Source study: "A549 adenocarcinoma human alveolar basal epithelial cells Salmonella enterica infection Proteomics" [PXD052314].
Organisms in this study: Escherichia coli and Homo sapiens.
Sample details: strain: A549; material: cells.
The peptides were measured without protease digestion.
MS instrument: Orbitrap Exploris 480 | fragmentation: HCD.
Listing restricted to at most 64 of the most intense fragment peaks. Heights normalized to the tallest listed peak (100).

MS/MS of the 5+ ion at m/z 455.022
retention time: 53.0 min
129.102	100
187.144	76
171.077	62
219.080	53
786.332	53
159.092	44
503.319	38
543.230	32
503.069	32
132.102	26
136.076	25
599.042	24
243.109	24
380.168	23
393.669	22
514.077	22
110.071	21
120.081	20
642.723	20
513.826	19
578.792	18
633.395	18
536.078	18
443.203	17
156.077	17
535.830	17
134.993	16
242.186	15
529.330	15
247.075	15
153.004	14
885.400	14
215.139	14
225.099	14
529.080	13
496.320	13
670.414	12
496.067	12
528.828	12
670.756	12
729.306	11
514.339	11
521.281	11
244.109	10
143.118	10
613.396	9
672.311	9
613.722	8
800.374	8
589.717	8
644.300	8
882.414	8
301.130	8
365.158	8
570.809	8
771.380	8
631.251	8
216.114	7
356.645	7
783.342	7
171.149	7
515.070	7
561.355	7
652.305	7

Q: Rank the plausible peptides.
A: DMLKQTGRPEMVVGWYHSH (99%)

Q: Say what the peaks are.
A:
mz,ion
110.07,imm. H
136.08,imm. Y
156.08,y1
159.09,imm. W
219.08,a2
225.10,y2-H2O
243.11,y2
247.08,b2
365.16,y5(2+)
380.17,y3
393.67,y6(2+)
443.20,y7(2+)
543.23,y4
578.79,b10(2+)
729.31,y5
786.33,y6
885.40,y7

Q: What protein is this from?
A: 26S proteasome non-ATPase regulatory subunit 14 (PSMD14, O00487, Homo sapiens), residues 97 to 115.